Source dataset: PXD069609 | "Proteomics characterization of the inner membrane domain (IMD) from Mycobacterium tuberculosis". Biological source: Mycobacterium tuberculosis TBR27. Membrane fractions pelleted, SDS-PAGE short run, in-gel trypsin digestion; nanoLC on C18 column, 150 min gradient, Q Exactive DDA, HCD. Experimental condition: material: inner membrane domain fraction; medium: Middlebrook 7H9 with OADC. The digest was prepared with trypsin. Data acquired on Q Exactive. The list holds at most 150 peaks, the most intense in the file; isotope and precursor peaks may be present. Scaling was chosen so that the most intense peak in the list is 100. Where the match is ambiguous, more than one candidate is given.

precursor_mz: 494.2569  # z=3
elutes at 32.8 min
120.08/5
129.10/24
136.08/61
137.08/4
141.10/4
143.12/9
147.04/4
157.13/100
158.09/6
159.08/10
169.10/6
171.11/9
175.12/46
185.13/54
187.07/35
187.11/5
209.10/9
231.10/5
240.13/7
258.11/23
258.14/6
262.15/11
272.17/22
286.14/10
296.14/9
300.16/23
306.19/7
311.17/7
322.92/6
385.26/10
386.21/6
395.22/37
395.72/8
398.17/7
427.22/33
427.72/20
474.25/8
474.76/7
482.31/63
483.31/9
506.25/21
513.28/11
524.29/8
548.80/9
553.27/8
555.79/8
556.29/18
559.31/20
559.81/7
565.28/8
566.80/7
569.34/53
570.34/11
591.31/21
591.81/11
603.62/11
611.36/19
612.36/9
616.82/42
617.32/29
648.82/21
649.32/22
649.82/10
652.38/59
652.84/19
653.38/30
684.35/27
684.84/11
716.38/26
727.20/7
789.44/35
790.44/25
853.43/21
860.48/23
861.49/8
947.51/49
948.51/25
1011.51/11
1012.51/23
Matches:
  LADAVSAHM(+15.99)SPPLR (secure)
PTMs: oxidation on M9
Chemical formula: C63H105N19O20S
Theoretical neutral mass: 1479.7504 Da
Precursor mass error: -1.0 ppm
Backbone bonds with an ion: 11 of 13
Protein: Probable cystathionine beta-synthase Rv1077 (cbs, P9WP51)
Stretches of unproven order: S6-A7, P12-L13
Interpreted peaks:
a2+: 157.13
y4+: 482.31
y6-CH4SO+: 652.38
b2+: 185.13
y5+: 569.34
y9-CH4SO+: 947.51
y1+: 175.12
y12-CH4SO++: 616.82
y7-CH4SO++: 395.22
y7-CH4SO+: 789.44
int AD: 187.07
y7++: 427.22
y6-CH4SO+ isotope: 653.38
y12-CH4SO++ isotope: 617.32
y13++: 684.35
y6+: 716.38
y9-CH4SO+ isotope: 948.51
y7-CH4SO+ isotope: 790.44
b3+: 300.16
y8-CH4SO+: 860.48
int ADA: 258.11
y12++ isotope: 649.32
y7+: 853.43
y9++: 506.25
y12++: 648.82
y11++: 591.31
y7++ isotope: 427.72
y11-CH4SO++: 559.31
y11++ isotope: 591.81
y5+ isotope: 570.34
y9+: 1011.51
y13++ isotope: 684.84
y12++ 2nd isotope: 649.82
int SA: 159.08
int DAV: 286.14
y3+: 385.26
int AV: 171.11
int AV-CO: 143.12
int AH: 209.10
y4+ isotope: 483.31
int SAH: 296.14
y7-CH4SO++ isotope: 395.72
y10++: 555.79
y8-CH4SO+ isotope: 861.49
int AVS-H2O: 240.13
y11-CH4SO++ isotope: 559.81
int AVS: 258.14
int VS-H2O: 169.10
y1-NH3+: 158.09
int VS: 187.11